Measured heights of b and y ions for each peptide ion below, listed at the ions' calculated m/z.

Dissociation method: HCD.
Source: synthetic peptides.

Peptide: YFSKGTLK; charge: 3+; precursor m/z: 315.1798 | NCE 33
147.113/86 "y1"
260.197/42 "y2"
273.684/7 "y5++"
311.139/3 "b2"
317.200/15 "y6++"
361.245/18 "y3"
390.734/8 "y7++"
418.266/100 "y4"
546.361/36 "y5"
633.393/75 "y6"

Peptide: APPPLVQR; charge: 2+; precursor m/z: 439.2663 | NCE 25
169.097/26 "b2"
175.119/1 "y1"
266.150/4 "b3"
303.178/1 "y2"
306.695/4 "y5++"
355.221/39 "y6++"
402.246/1 "y3"
403.748/35 "y7++"
515.330/1 "y4"
612.383/20 "y5"
709.436/100 "y6"
806.488/1 "y7"

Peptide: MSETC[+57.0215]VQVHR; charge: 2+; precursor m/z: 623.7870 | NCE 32
175.119/58 "y1"
219.080/44 "b2"
312.178/67 "y2"
348.122/13 "b3"
399.706/12 "y6++"
411.246/48 "y3"
449.170/9 "b4"
450.229/28 "y7++"
514.751/25 "y8++"
539.305/71 "y4"
558.267/65 "y9++"
638.373/59 "y5"
798.404/90 "y6"
836.328/6 "b7"
899.452/100 "y7"
1028.494/52 "y8"
1115.526/53 "y9"

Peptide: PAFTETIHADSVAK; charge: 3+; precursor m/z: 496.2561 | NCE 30
147.113/53 "y1"
169.097/76 "b2"
218.150/32 "y2"
316.166/12 "b3"
317.218/2 "y3"
364.190/48 "y7++"
404.250/17 "y4"
417.213/4 "b4"
420.732/7 "y8++"
449.227/13 "b8++"
471.256/16 "y9++"
519.277/12 "y5"
535.777/20 "y10++"
542.259/13 "b10++"
546.256/8 "b5"
585.775/23 "b11++"
586.301/68 "y11++"
590.314/43 "y6"
635.309/3 "b12++"
647.304/11 "b6"
659.836/100 "y12++"
670.828/4 "b13++"
695.354/68 "y13++"
727.373/59 "y7"
840.457/15 "y8"
941.505/19 "y9"
1070.548/12 "y10"
1083.510/4 "b10"
1171.595/10 "y11"

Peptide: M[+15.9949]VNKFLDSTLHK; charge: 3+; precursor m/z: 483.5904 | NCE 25
147.113/20 "y1"
247.111/13 "b2"
249.655/3 "y4++"
284.172/19 "y2"
293.171/37 "y5++"
318.662/8 "b5++"
350.685/24 "y6++"
361.154/4 "b3"
375.204/6 "b6++"
397.256/13 "y3"
407.227/11 "y7++"
432.718/30 "b7++"
476.234/5 "b8++"
480.761/10 "y8++"
489.249/20 "b4"
498.303/19 "y4"
526.758/1 "b9++"
544.809/9 "y9++"
583.300/2 "b10++"
585.336/52 "y5"
601.830/72 "y10++"
636.317/69 "b5"
651.364/23 "y11++"
651.829/4 "b11++"
700.362/100 "y6"
749.401/9 "b6"
813.446/14 "y7"
864.428/11 "b7"
951.460/1 "b8"
960.515/8 "y8"
1052.508/1 "b9"
1165.592/4 "b10"

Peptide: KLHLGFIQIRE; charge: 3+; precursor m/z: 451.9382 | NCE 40
148.060/5 "y1"
190.126/2 "b3++"
242.186/4 "b2"
246.668/2 "b4++"
273.156/1 "y4++"
275.179/3 "b5++"
304.162/13 "y2"
348.713/5 "b6++"
379.245/20 "b3"
417.246/44 "y3"
492.329/3 "b4"
545.304/100 "y4"
549.351/8 "b5"
658.388/33 "y5"
696.419/15 "b6"
805.457/6 "y6"
809.503/1 "b7"
862.478/15 "y7"
975.562/4 "y8"

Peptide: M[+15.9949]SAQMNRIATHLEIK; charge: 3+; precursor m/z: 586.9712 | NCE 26
147.113/22 "y1"
235.075/34 "b2"
260.197/38 "y2"
306.112/12 "b3"
370.719/5 "y6++"
389.239/3 "y3"
418.181/13 "b7++"
434.170/4 "b4"
474.723/6 "b8++"
502.324/7 "y4"
510.242/6 "b9++"
540.830/3 "y9++"
560.766/4 "b10++"
597.851/19 "y10++"
629.295/7 "b11++"
639.382/7 "y5"
663.372/73 "y11++"
685.837/7 "b12++"
727.401/69 "y12++"
740.430/19 "y6"
750.358/51 "b13++"
762.919/100 "y13++"
806.435/75 "y14++"

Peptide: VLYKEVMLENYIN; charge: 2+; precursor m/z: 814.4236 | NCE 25
133.061/40 "y1"
213.160/32 "b2"
246.145/75 "y2"
376.223/8 "b3"
409.208/7 "y3"
488.780/8 "b8++"
504.318/4 "b4"
523.251/8 "y4"
553.302/31 "b9++"
610.323/61 "b10++"
626.816/2 "y10++"
633.361/21 "b5"
652.294/11 "y5"
691.855/100 "b11++"
708.347/2 "y11++"
732.429/49 "b6"
765.378/11 "y6"
863.470/47 "b7"
896.418/4 "y7"
976.554/51 "b8"
1105.596/50 "b9"
1219.639/89 "b10"
1252.624/6 "y10"
1382.702/64 "b11"
1415.688/5 "y11"
1495.786/4 "b12"

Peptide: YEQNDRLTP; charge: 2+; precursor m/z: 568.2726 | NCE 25
116.071/65 "y1"
217.118/12 "y2"
293.113/26 "b2"
421.172/7 "b3"
422.220/7 "y7++"
460.217/11 "b7++"
510.741/51 "b8++"
715.373/20 "y6"
843.432/41 "y7"
919.427/16 "b7"
1020.474/100 "b8"